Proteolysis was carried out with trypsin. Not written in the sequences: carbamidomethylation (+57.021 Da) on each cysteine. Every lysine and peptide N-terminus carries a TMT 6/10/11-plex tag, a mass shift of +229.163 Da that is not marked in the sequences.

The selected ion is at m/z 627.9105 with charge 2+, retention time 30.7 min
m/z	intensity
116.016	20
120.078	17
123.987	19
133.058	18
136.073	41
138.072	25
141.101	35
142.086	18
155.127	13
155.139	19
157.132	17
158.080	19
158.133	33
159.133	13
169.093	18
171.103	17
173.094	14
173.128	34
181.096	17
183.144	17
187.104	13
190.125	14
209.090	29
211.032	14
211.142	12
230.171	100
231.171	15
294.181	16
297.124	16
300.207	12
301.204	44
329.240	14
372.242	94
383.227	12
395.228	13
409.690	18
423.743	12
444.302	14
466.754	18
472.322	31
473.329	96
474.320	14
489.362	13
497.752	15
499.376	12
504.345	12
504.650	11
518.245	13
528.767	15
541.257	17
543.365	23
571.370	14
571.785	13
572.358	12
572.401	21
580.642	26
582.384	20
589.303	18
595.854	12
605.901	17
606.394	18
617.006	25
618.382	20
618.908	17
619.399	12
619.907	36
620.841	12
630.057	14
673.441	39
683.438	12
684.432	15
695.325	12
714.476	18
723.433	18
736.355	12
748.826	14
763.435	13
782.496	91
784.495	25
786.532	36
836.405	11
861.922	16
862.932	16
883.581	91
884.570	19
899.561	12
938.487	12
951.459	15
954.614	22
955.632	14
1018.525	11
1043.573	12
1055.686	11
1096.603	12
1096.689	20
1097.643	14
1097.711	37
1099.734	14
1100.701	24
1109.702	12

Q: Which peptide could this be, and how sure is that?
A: AAPITVPK
Match confidence: very strong

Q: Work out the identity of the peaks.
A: 473.329 is y2+; 572.401 is y3+; 673.441 is y4+; 786.532 is y5+; 883.581 is y6+; 954.614 is y7+; 301.204 is b1+; 372.242 is b2+; 582.384 is b4+; 683.438 is b5+; 782.496 is b6+; 618.908 is precursor-H2O++; 619.399 is precursor-NH3++; 383.227 is internal-APIT; 230.171 is intact tag

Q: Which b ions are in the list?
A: b1, b2, b4, b5 and b6.